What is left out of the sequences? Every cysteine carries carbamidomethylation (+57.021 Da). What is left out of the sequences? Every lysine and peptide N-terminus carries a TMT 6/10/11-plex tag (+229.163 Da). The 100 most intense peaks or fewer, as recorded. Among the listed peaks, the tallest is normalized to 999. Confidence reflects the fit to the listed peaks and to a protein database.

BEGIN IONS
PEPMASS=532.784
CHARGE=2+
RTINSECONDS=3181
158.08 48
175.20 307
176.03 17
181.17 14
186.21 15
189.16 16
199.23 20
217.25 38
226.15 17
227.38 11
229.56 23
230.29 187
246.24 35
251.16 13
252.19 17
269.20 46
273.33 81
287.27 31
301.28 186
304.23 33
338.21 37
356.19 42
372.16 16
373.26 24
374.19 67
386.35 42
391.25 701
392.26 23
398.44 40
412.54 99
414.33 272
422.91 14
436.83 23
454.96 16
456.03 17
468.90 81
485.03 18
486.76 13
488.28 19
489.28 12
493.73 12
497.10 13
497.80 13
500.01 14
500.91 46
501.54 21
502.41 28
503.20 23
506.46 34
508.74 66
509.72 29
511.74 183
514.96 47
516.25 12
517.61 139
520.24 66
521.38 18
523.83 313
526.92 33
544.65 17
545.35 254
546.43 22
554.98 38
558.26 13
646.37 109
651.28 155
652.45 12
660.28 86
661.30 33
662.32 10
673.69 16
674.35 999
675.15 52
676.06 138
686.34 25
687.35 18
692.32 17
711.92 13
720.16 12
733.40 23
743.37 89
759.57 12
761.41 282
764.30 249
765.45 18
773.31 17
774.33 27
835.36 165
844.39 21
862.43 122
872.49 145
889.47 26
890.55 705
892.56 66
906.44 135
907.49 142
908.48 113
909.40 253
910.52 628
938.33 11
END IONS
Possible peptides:
* ALMESER (confident)
Explained intensity: 59% | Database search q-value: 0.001 | Protein: 40S ribosomal protein S28 (PAPYR_5970, A0ABQ8UGA9) | Taxon: Paratrimastix pyriformis | Precursor neutral mass: 1063.553 Da | Specificity: one end was not made by the enzyme
Peak assignments:
mz,ion
158.08,y1-NH3
175.20,y1
273.33,a1
301.28,b1
304.23,y2
373.26,y3-H2O
386.35,a2
391.25,y3
392.26,y3 13C
414.33,b2
520.24,y4
521.38,y4 13C
523.83,prec-H2O++
545.35,b3
546.43,b3 13C
646.37,a4
651.28,y5
652.45,y5 13C
674.35,b4
675.15,b4 13C
733.40,a5
743.37,b5-H2O
761.41,b5
764.30,y6
765.45,y6 13C
862.43,a6
872.49,b6-H2O
890.55,b6

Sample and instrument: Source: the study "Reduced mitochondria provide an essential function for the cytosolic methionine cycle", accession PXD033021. This sample is of Paratrimastix pyriformis origin. Sample conditions: material: cells; tmt channels: differential centrifugation subcellular fractions (LOPIT). The proteins were cleaved with trypsin. Fragmentation by CID; spectra measured on Orbitrap Fusion. MS2 resolution: low (0.5 m/z tolerance).